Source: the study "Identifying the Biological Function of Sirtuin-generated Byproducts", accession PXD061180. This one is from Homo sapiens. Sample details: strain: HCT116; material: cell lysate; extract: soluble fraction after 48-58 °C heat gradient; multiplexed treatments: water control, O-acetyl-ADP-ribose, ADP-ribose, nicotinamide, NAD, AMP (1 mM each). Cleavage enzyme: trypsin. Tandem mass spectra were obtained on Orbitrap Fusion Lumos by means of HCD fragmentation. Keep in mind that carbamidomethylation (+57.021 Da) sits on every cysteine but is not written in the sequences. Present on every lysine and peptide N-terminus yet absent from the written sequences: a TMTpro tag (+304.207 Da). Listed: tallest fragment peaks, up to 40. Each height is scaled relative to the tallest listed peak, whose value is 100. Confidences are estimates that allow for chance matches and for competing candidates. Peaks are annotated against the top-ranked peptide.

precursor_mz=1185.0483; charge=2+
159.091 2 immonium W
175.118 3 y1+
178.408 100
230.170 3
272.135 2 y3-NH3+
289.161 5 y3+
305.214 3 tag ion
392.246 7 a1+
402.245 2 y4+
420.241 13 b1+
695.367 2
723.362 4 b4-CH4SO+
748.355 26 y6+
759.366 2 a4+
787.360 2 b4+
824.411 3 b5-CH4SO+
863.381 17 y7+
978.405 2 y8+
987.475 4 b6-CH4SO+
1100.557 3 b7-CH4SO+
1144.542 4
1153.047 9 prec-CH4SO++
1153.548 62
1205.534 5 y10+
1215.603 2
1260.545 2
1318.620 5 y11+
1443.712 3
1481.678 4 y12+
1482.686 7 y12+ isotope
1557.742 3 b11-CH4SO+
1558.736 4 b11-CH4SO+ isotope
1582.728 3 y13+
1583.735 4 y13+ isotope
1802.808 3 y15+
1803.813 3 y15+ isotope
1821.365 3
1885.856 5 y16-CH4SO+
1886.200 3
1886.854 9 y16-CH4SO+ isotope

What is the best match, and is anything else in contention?
  DM(+15.99)GYTYLNIDDCWIGGR, very strong, 99%